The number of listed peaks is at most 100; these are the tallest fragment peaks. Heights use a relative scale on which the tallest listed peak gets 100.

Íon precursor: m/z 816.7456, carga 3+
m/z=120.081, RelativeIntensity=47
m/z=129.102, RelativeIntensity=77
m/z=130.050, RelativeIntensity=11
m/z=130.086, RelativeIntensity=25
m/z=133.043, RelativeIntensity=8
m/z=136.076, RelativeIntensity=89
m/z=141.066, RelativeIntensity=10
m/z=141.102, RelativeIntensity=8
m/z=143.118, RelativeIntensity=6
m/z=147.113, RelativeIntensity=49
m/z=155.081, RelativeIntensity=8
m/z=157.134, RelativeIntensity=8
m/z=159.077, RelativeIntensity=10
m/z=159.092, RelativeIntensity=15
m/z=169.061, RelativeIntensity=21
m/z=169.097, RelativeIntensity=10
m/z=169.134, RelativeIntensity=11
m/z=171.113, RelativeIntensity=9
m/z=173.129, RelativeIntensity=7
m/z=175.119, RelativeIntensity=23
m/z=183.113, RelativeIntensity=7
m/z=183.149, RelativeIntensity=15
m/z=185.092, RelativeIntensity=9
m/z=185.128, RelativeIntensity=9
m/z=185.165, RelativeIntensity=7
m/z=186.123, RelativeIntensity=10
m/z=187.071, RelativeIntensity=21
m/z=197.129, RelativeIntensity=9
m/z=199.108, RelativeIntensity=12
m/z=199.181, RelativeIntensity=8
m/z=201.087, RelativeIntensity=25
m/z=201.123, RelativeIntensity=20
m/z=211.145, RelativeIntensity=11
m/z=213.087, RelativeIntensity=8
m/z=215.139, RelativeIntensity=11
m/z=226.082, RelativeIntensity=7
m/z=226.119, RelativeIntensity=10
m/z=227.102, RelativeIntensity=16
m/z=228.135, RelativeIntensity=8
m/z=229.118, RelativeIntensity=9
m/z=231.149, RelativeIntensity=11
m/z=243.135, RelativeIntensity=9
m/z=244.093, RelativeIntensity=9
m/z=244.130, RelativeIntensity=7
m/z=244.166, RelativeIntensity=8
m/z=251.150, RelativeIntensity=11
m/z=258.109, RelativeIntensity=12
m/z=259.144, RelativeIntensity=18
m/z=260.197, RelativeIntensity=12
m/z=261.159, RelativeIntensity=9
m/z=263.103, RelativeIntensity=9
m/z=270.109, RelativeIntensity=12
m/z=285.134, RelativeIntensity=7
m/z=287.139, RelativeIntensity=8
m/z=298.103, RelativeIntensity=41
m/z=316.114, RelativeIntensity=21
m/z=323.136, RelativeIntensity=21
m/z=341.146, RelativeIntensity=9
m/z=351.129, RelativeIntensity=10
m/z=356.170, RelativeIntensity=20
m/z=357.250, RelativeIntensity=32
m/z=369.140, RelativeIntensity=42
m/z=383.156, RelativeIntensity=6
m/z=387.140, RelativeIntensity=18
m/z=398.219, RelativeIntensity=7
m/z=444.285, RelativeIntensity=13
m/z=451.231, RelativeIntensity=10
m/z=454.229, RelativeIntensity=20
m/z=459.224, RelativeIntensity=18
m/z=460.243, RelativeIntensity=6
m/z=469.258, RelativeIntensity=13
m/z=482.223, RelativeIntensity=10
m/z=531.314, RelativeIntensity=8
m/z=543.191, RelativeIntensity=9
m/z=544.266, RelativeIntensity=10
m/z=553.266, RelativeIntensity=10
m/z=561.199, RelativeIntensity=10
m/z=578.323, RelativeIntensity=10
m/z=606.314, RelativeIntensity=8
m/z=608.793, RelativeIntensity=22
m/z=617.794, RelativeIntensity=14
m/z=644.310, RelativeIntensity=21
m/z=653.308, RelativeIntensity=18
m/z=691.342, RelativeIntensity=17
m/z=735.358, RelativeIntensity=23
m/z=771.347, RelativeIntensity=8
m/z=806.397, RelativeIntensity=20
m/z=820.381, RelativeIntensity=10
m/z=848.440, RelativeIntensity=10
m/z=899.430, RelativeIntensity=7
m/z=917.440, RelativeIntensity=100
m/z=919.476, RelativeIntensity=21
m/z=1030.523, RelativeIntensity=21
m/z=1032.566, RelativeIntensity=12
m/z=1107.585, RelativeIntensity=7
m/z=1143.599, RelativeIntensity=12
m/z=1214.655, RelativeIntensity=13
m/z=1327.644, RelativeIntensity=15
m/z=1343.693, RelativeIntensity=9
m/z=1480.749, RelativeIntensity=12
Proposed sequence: EGEAIAFHLHEALLPEC(+57.02)SSPIK 99%
Monoisotopic mass: 2447.2155 Da; Bonds covered: 15 of 21; Taxon: Treponema denticola; Neutral mass: 2447.215 Da; Residues the ladder does not order: E1-G2, A4-L9
Marked peaks: 120.081 = imm. F, 129.102 = y(1)-H2O, 130.086 = y(1)-NH3, 133.043 = imm. C(cam), 147.113 = y(1), 157.134 = internal-AI-CO, 159.077 = a(2), 169.061 = b(2)-H2O, 183.149 = internal-LP-CO, 185.092 = internal-SP, 185.128 = internal-AI, 187.071 = b(2), 199.108 = internal-PE-CO, 201.087 = internal-EA, 211.145 = internal-LP, 227.102 = internal-PE, 251.150 = internal-HL, 258.109 = internal-GEA, 260.197 = y(2), 285.134 = internal-FH, 298.103 = b(3)-H2O, 316.114 = b(3), 356.170 = internal-AFH, 357.250 = y(3), 369.140 = b(4)-H2O, 398.219 = internal-FHL, 444.285 = y(4), 451.231 = internal-LHEA, 459.224 = y(8)^2+, 469.258 = internal-IAFH, 482.223 = b(5)-H2O, 531.314 = y(5), 544.266 = b(10)-H2O^2+, 561.199 = internal-PEC(+57.02)SS, 608.793 = b(11)-H2O^2+, 617.794 = b(11)^2+, 644.310 = b(12)-H2O^2+, 691.342 = y(6), 820.381 = y(7), 899.430 = y(8)-H2O, 917.440 = y(8), 1030.523 = y(9), 1143.599 = y(10), 1214.655 = y(11), 1343.693 = y(12), 1480.749 = y(13)

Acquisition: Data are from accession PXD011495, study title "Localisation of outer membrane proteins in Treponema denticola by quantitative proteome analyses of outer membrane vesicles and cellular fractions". The sample was sourced from Treponema denticola ATCC 35405. Recorded for this sample: strain: ATCC 35405. The proteins underwent trypsin digestion. Instrument for these spectra: Q Exactive.